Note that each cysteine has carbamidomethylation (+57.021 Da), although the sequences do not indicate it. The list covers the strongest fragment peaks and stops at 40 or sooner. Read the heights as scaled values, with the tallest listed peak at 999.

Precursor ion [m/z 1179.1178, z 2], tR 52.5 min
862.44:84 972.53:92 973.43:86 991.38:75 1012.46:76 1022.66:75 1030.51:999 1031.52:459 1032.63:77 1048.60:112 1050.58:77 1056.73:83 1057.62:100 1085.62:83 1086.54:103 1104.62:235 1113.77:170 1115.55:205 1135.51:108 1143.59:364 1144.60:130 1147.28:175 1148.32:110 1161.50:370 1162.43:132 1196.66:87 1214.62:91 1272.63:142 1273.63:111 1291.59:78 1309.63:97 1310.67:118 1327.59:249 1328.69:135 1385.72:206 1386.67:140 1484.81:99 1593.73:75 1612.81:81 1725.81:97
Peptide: AVCQLSEALLELGEDAKLPSTL, fairly confident, 90% or LSTENSIQVLELPGTTHEYLL, doubtful, 5%
Different peptides fit this precursor.
Molecular formula: C102H173N25O36S; Precursor mass error: +0.6 ppm; Bonds covered: 5 of 21; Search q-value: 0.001
What each peak is (best match):
m/z 972.53: b9
m/z 1012.46: y10-H2O
m/z 1030.51: y10
m/z 1031.52: y10 13C
m/z 1057.62: a10
m/z 1085.62: b10
m/z 1113.77: b21++
m/z 1143.59: y11
m/z 1144.60: y11 13C
m/z 1196.66: b11-H2O
m/z 1214.62: b11
m/z 1272.63: y12
m/z 1273.63: y12 13C
m/z 1309.63: b12-H2O
m/z 1310.67: b12-NH3
m/z 1327.59: b12
m/z 1328.69: b12 13C
m/z 1385.72: y13
m/z 1386.67: y13 13C

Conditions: The instrument in this experiment was Orbitrap Fusion ETD; ions were fragmented by CID. Expect fragment mass errors of up to 0.5 m/z. Material: synthetic peptides.